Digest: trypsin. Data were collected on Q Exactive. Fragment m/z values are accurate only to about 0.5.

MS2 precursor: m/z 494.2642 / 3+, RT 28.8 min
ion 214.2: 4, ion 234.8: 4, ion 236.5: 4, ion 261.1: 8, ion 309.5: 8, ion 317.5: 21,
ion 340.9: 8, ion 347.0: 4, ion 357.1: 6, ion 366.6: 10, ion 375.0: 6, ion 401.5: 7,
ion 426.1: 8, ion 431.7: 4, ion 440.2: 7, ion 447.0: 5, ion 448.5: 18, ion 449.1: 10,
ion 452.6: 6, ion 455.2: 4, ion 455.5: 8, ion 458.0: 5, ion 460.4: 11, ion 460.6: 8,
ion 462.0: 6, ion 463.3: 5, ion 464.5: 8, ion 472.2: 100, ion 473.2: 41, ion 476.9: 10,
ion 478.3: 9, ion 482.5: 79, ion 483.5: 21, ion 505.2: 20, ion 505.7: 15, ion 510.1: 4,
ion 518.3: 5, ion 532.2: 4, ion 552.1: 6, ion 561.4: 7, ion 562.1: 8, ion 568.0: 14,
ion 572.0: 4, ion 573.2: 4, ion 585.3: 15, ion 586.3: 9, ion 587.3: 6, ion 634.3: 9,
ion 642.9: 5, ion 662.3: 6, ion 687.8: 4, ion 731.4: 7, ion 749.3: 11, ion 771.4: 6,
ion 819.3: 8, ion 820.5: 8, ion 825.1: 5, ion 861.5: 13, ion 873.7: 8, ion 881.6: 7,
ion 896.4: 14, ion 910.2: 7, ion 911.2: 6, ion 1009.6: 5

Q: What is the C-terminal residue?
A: Lysine, written K.

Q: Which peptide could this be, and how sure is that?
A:
1. GKEFVTSFLPNNK, 99%

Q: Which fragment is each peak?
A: 261.1 is y2 | 357.1 is y3-H2O | 448.5 is b8²⁺ | 455.2 is y4-NH3 | 460.6 is y8²⁺ | 472.2 is y4 | 473.2 is y4 13C | 505.2 is b9²⁺ | 585.3 is y5 | 662.3 is b6 | 731.4 is b7-H2O | 749.3 is b7 | 819.3 is y7 | 896.4 is b8 | 1009.6 is b9

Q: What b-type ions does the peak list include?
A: b6, b7, b8 and b9.

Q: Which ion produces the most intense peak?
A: m/z 472.2, ion y4, the last 4 residues (PNNK), charge 1+.

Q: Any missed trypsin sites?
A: No cut occurred after K2, so the count is 1.

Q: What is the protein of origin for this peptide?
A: PRIT domain-containing protein (A0AAU7BBB6), residues 946 to 958.